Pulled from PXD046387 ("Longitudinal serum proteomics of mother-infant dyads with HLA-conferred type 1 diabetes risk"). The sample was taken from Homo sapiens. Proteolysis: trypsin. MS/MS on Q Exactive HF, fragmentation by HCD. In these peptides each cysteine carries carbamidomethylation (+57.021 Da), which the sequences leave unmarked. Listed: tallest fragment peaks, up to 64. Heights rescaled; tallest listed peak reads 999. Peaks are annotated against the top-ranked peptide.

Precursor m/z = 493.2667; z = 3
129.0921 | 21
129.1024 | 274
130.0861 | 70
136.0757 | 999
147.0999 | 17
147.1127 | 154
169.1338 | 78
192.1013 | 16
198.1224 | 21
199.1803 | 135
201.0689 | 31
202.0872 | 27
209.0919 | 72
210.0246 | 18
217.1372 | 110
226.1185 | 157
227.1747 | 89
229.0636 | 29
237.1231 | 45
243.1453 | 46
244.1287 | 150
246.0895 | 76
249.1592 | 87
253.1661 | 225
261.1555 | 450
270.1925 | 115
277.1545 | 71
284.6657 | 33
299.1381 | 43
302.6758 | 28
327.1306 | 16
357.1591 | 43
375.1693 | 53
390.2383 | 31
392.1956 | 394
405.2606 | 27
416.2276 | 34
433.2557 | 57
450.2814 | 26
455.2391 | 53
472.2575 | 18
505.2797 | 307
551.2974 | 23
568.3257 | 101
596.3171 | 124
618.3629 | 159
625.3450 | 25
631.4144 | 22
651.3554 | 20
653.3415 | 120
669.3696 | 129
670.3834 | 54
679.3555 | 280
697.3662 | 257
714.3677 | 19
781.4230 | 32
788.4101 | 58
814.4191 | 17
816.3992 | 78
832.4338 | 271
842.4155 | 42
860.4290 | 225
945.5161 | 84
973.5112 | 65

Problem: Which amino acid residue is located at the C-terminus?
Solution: K, that is, lysine.

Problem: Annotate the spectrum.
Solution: 129.1024: y1-H2O, 130.0861: y1-NH3, 136.0757: immonium Y, 147.1127: y1, 199.1803: internal LI-CO, 227.1747: internal LI, 243.1453: y2-H2O, 244.1287: y2-NH3, 246.0895: internal MN, 249.1592: internal YL-CO, 253.1661: b2-NH3, 261.1555: y2, 270.1925: b2, 277.1545: internal YL, 299.1381: internal YY-CO, 327.1306: internal YY, 375.1693: y3-NH3, 390.2383: internal YLI, 392.1956: y3, 405.2606: a3, 416.2276: b3-NH3, 433.2557: b3, 472.2575: internal LIMN, 505.2797: y4, 568.3257: a4, 596.3171: b4, 618.3629: y5, 669.3696: a5, 679.3555: b5-H2O, 697.3662: b5, 781.4230: y6, 832.4338: a6, 842.4155: b6-H2O, 860.4290: b6, 945.5161: a7, 973.5112: b7

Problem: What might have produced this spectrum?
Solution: IRYYTYLIMNK
Confidence in the match: 99%

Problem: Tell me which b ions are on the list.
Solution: b2, b3, b4, b5, b6 and b7.

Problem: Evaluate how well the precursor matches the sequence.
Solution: The calculated value is m/z 493.2672, and the resulting error is -1.1 ppm.

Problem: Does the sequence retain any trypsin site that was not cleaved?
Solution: After R2; 1 in total.